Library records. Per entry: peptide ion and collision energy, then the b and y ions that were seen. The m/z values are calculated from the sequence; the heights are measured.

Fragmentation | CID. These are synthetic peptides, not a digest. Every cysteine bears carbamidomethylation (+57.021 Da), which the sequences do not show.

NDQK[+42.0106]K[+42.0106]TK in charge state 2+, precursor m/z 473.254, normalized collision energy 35
147.113,250 <y1>
230.077,320 <b2>
248.160,310 <y2>
294.689,90 <y4^2+>
349.677,270 <b5^2+>
358.136,519 <b3>
358.719,190 <y5^2+>
400.201,210 <b6^2+>
416.232,599 <y6^2+>
418.266,739 <y3>
528.241,260 <b4>
588.372,999 <y4>
698.347,290 <b5>
716.430,689 <y5>
799.394,410 <b6>
831.457,80 <y6>

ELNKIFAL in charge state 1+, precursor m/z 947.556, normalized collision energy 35
357.177,71 <b3>
485.272,333 <b4>
591.386,119 <y5>
598.356,939 <b5>
705.429,95 <y6>
745.424,785 <b6>
816.461,999 <b7>
818.513,48 <y7>

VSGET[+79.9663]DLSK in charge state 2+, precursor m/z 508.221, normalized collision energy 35
147.113,20 <y1>
187.108,290 <b2>
234.145,120 <y2>
244.129,10 <b3>
347.229,90 <y3>
373.172,50 <b4>
415.171,160 <y7^2+>
458.687,709 <y8^2+>
462.256,100 <y4>
554.186,10 <b5>
643.270,100 <y5>
669.213,50 <b6>
772.312,50 <y6>
782.297,40 <b7>
829.334,999 <y7>
869.329,20 <b8>
916.366,460 <y8>

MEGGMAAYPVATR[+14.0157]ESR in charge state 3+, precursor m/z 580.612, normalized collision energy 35
261.090,80 <b2>
262.151,20 <y2>
318.112,20 <b3>
375.133,10 <b4>
465.262,40 <y8^2+>
506.174,30 <b5>
546.793,80 <y9^2+>
617.831,280 <y11^2+>
648.248,10 <b7>
675.321,10 <b13^2+>
683.351,70 <y12^2+>
711.862,70 <y13^2+>
739.842,30 <b14^2+>
740.372,999 <y14^2+>
804.894,150 <y15^2+>

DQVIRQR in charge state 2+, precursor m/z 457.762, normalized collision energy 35
175.119,90 <y1>
244.093,110 <b2>
286.685,30 <y4^2+>
303.178,50 <y2>
336.219,70 <y5^2+>
343.161,50 <b3>
370.706,20 <b6^2+>
400.248,999 <y6^2+>
572.363,20 <y4>
612.346,50 <b5>
671.431,20 <y5>
740.405,50 <b6>

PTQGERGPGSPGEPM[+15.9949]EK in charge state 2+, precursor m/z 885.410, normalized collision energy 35
423.191,10 <y3>
513.230,20 <b5>
520.244,380 <y4>
625.792,20 <b13^2+>
629.298,10 <y12^2+>
669.331,100 <b6>
706.308,20 <y6>
722.330,30 <y14^2+>
726.353,70 <b7>
747.836,40 <b15^2+>
786.360,40 <y15^2+>
803.360,410 <y7>
812.357,160 <b16^2+>
823.406,20 <b8>
836.883,50 <y16^2+>
947.414,10 <y9>
967.459,430 <b10>
1044.467,40 <y10>
1064.512,20 <b11>
1101.488,70 <y11>
1121.533,50 <b12>
1250.576,999 <b13>
1257.589,50 <y12>
1347.629,20 <b14>
1443.653,20 <y14>
1494.664,20 <b15>

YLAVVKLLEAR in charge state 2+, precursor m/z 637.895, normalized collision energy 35
246.156,480 <y2>
277.155,320 <b2>
301.187,10 <y5^2+>
348.192,410 <b3>
365.235,40 <y6^2+>
375.199,140 <y3>
414.769,70 <y7^2+>
447.260,290 <b4>
464.303,140 <y8^2+>
488.283,300 <y4>
499.821,919 <y9^2+>
546.329,160 <b5>
550.839,20 <b10^2+>
556.364,200 <y10^2+>
601.367,659 <y5>
674.424,30 <b6>
729.462,819 <y6>
787.508,170 <b7>
828.530,999 <y7>
900.592,120 <b8>
927.599,250 <y8>
998.636,450 <y9>
1029.634,470 <b9>
1100.671,30 <b10>

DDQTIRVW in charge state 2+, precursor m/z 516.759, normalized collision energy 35
205.097,460 <y1>
231.061,70 <b2>
304.166,390 <y2>
359.120,120 <b3>
365.180,40 <b6^2+>
401.732,280 <y6^2+>
414.714,60 <b7^2+>
459.246,50 <y7^2+>
460.267,999 <y3>
573.251,579 <b5>
674.398,420 <y5>
729.353,460 <b6>
802.457,60 <y6>
828.421,719 <b7>